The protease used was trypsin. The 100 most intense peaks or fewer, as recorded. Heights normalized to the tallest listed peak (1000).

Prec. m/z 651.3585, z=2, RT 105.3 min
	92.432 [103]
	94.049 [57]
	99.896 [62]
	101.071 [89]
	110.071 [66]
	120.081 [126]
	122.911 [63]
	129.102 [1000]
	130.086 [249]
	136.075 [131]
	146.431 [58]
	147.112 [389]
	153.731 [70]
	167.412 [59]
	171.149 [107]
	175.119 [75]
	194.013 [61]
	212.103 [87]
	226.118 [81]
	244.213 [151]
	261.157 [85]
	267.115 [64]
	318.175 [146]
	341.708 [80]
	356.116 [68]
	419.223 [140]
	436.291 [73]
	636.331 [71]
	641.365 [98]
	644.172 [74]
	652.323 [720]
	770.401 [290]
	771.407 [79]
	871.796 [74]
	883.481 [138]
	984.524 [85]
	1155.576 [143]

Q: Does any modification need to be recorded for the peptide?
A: No, none.

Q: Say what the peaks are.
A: 147.112 [y1], 261.157 [y2], 318.175 [y3], 419.223 [y4], 641.365 [b5], 770.401 [b6], 883.481 [b7], 984.524 [b8], 1155.576 [b10], 129.102 [y1-H2O], 130.086 [y1-NH3], 771.407 [b6 13C]

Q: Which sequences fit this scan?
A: ERELLEITGNK
Confidence: 0.99

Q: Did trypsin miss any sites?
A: 1: after R2.

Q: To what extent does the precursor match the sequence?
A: The mass error is +2.9 ppm, as the calculated m/z is 651.3566.

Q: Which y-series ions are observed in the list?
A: y1, y2, y3 and y4.

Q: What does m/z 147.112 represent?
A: The ion y1 gives the peak at m/z 147.112; it corresponds to the last residue (K), charge 1+.